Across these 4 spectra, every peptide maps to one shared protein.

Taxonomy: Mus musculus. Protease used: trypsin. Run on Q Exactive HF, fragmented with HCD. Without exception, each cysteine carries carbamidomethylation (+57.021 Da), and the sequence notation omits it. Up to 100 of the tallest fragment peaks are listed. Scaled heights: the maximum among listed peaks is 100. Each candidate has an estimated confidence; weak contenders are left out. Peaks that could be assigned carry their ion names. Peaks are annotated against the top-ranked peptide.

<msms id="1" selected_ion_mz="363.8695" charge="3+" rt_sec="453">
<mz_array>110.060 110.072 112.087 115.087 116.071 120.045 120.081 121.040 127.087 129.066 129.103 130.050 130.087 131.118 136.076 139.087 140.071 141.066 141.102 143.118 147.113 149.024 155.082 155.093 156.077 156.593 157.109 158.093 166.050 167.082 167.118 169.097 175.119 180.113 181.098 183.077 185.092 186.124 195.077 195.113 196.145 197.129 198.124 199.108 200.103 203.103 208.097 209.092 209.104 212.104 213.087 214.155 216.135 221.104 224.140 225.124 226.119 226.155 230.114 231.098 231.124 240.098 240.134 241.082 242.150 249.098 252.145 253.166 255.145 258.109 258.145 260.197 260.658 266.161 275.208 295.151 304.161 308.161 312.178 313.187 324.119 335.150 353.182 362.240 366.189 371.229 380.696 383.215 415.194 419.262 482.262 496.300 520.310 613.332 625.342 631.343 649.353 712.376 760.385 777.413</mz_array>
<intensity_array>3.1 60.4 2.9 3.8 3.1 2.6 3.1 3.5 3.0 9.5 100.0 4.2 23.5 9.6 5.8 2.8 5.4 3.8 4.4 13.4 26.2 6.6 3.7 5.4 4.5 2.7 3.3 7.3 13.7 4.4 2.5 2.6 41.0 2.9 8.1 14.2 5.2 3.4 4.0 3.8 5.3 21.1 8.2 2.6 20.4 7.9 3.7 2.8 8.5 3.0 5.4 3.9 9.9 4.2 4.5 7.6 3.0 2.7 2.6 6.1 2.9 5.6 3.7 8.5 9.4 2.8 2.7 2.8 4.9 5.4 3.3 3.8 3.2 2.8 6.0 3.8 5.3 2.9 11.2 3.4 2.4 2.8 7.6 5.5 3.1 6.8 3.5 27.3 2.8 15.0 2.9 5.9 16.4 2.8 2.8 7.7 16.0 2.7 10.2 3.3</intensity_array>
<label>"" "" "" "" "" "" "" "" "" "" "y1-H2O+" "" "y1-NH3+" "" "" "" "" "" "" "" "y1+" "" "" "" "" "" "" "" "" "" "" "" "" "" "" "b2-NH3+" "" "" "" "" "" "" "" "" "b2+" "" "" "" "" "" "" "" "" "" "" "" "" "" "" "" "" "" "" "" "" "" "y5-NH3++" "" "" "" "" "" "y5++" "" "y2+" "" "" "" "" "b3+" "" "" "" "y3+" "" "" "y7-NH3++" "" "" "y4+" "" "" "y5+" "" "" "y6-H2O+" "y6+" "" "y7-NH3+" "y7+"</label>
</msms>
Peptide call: AQLQETGSKK, 99%

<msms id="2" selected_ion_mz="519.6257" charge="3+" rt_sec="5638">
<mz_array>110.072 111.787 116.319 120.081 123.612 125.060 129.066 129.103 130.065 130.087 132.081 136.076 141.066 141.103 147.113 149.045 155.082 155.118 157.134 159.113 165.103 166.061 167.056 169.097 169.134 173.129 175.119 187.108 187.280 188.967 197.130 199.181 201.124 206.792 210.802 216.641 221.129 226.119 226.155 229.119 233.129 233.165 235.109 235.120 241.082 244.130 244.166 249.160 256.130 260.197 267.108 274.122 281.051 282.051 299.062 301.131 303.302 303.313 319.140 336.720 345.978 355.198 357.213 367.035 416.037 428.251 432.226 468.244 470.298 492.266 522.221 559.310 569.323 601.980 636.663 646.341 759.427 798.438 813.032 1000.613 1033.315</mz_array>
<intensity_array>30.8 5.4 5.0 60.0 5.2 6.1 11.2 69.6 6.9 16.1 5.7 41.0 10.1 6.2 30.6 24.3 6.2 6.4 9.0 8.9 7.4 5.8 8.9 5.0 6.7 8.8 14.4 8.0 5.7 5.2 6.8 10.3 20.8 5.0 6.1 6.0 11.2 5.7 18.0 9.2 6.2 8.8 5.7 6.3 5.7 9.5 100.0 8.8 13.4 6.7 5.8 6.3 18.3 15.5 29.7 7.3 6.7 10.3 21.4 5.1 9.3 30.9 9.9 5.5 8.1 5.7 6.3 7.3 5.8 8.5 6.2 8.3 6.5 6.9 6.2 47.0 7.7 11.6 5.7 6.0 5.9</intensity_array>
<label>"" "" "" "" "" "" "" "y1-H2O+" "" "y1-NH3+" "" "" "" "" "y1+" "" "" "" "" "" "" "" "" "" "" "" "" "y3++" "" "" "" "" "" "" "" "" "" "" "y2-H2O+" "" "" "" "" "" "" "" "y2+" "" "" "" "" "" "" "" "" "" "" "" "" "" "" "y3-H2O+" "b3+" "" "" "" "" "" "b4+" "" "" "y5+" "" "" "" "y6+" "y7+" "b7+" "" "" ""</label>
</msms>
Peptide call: IKDLEQAISSVEPK, 99%

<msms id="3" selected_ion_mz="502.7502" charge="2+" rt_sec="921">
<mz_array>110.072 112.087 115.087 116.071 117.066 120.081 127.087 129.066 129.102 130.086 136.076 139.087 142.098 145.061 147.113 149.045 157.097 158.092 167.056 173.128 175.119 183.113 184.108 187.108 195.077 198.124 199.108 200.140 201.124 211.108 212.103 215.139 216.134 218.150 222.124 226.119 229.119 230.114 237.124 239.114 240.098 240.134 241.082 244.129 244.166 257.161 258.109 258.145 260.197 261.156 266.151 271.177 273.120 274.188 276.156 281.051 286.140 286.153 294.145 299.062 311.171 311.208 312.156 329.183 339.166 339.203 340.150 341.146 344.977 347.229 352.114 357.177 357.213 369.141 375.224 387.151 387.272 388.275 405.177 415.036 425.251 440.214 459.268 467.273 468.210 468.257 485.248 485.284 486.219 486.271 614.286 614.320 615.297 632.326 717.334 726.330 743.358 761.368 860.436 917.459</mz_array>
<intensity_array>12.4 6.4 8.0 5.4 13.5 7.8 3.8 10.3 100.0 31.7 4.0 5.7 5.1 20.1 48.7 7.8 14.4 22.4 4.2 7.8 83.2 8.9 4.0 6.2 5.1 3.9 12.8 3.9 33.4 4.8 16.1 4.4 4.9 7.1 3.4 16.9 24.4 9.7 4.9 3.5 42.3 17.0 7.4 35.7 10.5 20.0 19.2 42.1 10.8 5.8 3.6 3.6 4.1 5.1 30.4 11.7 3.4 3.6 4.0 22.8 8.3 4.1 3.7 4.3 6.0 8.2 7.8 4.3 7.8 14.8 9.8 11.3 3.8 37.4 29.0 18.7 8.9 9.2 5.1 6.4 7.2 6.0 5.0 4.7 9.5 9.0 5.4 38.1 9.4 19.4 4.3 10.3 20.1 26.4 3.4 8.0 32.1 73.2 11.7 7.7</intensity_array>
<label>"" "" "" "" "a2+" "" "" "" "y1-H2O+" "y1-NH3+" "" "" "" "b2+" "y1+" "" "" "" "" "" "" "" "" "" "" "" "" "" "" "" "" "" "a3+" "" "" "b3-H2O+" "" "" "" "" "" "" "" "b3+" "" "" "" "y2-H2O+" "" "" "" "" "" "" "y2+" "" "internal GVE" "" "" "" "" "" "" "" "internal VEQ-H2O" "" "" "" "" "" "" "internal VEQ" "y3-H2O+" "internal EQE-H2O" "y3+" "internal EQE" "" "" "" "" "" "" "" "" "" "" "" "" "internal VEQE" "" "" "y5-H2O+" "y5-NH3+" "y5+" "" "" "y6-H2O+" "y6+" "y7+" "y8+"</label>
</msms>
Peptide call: SGVEQEVEK, 99%

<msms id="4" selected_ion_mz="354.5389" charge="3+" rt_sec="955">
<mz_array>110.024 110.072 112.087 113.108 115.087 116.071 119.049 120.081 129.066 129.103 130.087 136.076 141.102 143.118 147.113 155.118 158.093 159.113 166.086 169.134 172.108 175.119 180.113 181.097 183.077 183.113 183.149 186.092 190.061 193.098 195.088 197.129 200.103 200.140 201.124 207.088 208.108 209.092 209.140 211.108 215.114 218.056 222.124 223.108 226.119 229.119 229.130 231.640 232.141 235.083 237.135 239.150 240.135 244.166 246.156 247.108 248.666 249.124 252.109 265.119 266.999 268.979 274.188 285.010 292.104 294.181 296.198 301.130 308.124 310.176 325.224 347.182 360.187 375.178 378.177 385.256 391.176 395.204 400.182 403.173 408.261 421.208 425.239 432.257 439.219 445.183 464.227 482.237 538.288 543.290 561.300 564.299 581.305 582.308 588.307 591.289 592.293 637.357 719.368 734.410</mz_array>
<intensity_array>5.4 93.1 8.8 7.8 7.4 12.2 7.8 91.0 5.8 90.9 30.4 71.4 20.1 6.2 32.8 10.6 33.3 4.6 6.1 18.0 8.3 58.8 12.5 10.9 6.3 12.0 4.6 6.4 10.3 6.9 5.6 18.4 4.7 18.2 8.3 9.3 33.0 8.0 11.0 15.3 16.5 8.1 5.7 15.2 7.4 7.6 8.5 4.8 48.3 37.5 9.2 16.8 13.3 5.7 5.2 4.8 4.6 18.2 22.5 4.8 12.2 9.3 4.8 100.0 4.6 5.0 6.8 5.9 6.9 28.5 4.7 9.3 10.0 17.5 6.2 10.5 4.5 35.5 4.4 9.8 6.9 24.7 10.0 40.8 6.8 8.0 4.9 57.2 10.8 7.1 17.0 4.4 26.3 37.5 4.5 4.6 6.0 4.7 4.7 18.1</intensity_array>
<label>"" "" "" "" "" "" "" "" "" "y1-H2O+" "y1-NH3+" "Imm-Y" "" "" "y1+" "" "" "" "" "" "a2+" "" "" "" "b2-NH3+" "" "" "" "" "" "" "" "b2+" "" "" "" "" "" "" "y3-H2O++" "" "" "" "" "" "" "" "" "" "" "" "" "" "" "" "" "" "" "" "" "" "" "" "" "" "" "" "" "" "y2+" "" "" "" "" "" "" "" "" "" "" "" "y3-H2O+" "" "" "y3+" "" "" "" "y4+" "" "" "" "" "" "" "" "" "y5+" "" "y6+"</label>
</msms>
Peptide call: AQKPVVEYK, 99%

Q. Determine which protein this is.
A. Envoplakin (Evpl, Q9D952).